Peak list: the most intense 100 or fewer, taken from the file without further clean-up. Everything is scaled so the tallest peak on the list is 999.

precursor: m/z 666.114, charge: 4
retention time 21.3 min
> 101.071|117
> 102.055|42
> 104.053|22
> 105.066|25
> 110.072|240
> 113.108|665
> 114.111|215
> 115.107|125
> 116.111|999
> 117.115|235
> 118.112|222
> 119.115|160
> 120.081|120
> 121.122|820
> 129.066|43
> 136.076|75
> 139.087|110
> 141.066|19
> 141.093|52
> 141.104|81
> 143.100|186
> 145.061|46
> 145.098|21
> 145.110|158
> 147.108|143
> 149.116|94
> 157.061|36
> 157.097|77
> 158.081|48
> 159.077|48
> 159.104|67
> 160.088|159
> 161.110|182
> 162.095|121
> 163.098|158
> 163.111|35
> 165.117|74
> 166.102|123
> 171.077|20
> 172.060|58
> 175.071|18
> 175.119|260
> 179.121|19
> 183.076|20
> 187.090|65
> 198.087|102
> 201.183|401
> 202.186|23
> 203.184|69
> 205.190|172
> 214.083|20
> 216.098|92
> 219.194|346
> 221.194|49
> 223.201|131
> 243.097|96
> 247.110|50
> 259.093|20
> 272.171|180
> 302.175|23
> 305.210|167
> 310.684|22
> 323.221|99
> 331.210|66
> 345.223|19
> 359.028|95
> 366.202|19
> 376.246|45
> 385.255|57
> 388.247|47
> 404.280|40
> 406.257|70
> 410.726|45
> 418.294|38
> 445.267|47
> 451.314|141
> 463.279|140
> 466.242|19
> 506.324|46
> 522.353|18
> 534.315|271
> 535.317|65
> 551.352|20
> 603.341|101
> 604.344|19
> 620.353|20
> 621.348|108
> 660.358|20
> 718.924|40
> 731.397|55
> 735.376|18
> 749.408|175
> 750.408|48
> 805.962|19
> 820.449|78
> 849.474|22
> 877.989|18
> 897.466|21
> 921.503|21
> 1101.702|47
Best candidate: [iTRAQ8plex]-TGASQASGSSSTSFGNLK[iTRAQ8plex]LPR - very high
Mods: an iTRAQ 8-plex tag on the N-terminus and an iTRAQ 8-plex tag on K18
Bonds covered: 14 of 20
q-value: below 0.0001
Species: Acanthochromis polyacanthus
Measured neutral mass: 2660.427 Da
Stretches of unproven order: T12-F14, G15-K18
Annotation: Imm-Q 101.071 | reporter ion 113.108 | reporter ion 114.111 | reporter ion 115.107 | reporter ion 116.111 | reporter ion 117.115 | reporter ion 118.112 | reporter ion 119.115 | reporter ion 121.122 | y1 175.119 | int GAS-H2O 198.087 | int GAS 216.098 | y2 272.171 | cleaved tag 305.210 | y3 385.255 | b1 406.257 | b2-H2O 445.267 | b2 463.279 | a3 506.324 | b3 534.315 | b3 13C 535.317 | y7++ 551.352 | b4-H2O 603.341 | b4-H2O 13C 604.344 | b4 621.348 | y10++ 718.924 | b5-H2O 731.397 | b5 749.408 | b5 13C 750.408 | y12++ 805.962 | b6 820.449 | y13++ 849.474 | y14++ 877.989 | y15++ 921.503 | y7 1101.702

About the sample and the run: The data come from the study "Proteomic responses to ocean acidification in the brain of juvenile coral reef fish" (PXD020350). The sample originates from Acanthochromis polyacanthus. The sample: material: whole brain; time: juvenile, 5 weeks old; extract: protein, tryptic peptides, SCX fractionated; mixed channels: control and elevated CO2 (short-term, long-term, inter-generational) for sensitive and tolerant parental phenotypes. The digest was prepared with trypsin. Data were collected on Q Exactive HF.